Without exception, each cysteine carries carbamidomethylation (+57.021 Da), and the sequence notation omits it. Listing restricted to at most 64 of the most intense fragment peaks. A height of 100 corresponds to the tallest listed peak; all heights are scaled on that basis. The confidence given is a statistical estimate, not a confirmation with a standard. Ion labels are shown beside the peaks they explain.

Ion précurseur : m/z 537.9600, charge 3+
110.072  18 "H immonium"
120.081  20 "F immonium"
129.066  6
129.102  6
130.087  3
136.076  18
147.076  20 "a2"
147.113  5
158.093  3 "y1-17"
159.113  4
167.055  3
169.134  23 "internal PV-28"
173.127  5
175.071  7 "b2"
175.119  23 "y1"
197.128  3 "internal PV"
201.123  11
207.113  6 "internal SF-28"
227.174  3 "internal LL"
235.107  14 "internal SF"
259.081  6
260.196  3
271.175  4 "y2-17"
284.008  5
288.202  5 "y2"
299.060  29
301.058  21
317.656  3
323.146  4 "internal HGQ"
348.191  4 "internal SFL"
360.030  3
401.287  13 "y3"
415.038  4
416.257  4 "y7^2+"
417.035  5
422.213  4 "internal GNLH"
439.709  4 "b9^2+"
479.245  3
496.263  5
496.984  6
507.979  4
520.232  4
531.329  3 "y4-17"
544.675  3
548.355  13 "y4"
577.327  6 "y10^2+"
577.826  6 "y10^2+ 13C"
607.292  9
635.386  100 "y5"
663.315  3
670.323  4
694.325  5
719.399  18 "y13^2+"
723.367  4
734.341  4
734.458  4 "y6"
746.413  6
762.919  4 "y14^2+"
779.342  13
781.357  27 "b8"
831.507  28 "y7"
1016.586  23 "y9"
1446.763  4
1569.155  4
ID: SSGNLHGQPVSFLLR
Probability correct: 99%
Error: +3.3 ppm; Share of listed intensity explained: 65%; Protein: Arginase-2, mitochondrial (ARG2, P78540); Residues: 155-169; Organism: Homo sapiens; Neutral mass: 1610.858 Da

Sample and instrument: Sample origin: Homo sapiens. Fragmentation | HCD.